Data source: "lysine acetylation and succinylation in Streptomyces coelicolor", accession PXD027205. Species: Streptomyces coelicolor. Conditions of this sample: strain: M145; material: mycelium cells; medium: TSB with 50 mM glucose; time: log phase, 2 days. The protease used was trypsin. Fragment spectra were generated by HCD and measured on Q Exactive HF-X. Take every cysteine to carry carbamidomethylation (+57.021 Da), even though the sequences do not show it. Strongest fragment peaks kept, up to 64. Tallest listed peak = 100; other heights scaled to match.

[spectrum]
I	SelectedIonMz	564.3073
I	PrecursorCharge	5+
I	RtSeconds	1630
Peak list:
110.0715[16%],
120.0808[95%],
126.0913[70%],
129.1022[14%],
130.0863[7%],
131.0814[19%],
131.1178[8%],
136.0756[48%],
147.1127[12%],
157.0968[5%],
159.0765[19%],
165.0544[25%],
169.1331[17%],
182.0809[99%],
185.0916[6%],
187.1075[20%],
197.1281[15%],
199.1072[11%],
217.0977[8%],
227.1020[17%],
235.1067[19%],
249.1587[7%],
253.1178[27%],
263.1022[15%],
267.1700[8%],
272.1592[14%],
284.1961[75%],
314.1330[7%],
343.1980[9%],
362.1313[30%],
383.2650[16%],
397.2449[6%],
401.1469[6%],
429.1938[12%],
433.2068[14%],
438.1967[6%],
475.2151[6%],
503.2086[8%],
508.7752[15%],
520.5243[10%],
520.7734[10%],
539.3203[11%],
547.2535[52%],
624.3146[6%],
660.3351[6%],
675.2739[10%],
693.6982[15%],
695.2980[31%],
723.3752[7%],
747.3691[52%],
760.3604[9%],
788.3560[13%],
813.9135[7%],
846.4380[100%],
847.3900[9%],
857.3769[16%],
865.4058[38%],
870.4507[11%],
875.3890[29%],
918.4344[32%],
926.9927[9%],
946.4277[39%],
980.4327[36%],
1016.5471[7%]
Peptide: SALAPVISPEIIELHHDK(+42.01)HHAAYVK (90%)
Mods: acetylation on K18 | Molecular formula: C129H201N35O36 | Explained intensity: 20% | Cleavages seen: 10 of 24 | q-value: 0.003 | Order not fixed by the main ion series: S1-A2, P5-V6, I7-S8, P9-E10, E13-H15, H16-V24
Ion assignments:
y1+	147.1127
y10++	624.3146
y13++	813.9135
y14++	870.4507
y15++	926.9927
y17+++	693.6982
b2+	159.0765
b3+	272.1592
b4+	343.1980
b6+	539.3203
y1-H2O+	129.1022
y1-NH3+	130.0863
a2+	131.0814
imm(H)	110.0715
imm(K(ac)-NH3)	126.0913
imm(Y)	136.0756